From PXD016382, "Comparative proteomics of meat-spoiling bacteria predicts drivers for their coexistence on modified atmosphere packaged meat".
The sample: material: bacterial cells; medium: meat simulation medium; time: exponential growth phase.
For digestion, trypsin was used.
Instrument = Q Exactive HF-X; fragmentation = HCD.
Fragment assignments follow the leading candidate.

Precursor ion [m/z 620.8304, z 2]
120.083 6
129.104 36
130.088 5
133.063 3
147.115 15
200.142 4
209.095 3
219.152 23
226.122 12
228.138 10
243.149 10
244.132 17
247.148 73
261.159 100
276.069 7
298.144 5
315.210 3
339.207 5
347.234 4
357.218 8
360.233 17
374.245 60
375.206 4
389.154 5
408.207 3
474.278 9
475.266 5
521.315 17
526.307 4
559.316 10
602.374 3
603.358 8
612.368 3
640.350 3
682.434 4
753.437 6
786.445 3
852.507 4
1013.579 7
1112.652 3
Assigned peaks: 147.115 y1 +K; 315.210 y3 +AP; 526.307 y5 +PN; 640.350 y6 +N; 753.437 y7 +I; 852.507 y8 +V; 276.069 b2 +DC(+57.02); 389.154 b3 +L; 129.104 y1-H2O; 130.088 y1-NH3
Top candidate: DC(+57.02)LVINPNAPK
Confidence in the match: 90%
PTMs: carbamidomethylation on C2
Chemical formula: C53H89N15O17S
From protein: Single-stranded-DNA-specific exonuclease RecJ (recJ, A0A291KE20)
Species: Brochothrix thermosphacta
Precursor neutral mass: 1239.646 Da
Order not shown by the fragments: D1-C2, P7-N8, A9-P10
Looks chimeric with: KVNIQVPDSIK, charge 2, m/z 620.88; its peaks: 347.234 y3; 559.316 y5; 682.434 b6; 786.445 y7; 1013.579 y9; 1112.652 y10